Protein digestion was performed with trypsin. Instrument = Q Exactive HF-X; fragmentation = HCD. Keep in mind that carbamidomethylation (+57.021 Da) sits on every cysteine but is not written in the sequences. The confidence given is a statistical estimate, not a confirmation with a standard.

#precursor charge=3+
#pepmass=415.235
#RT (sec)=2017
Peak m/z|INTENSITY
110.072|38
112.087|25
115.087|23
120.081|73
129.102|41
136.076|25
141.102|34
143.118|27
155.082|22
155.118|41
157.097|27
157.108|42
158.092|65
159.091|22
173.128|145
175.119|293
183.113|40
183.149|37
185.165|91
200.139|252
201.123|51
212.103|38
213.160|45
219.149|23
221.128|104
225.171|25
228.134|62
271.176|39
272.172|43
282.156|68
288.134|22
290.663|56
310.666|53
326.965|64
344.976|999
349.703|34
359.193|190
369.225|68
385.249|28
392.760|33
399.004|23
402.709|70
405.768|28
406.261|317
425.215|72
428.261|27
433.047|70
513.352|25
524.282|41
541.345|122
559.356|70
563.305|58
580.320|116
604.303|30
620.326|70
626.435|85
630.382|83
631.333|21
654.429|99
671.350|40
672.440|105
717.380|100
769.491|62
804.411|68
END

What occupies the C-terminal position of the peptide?
Arginine (R)

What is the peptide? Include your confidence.
NIVISPGPGHPR
ID confidence: firm, 99%

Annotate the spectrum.
175.119 -> y1, 200.139 -> a2, 359.193 -> y7 2+, 717.380 -> y7, 402.709 -> y8 2+, 620.326 -> y6, 282.156 -> y5 2+, 804.411 -> y8, 158.092 -> y1-NH3, 228.134 -> b2, 563.305 -> y5, 310.666 -> y6 2+, 272.172 -> y2, 157.108 -> y1-H2O, 212.103 -> internal GPG, 110.072 -> imm(H), 112.087 -> imm(R-NH3)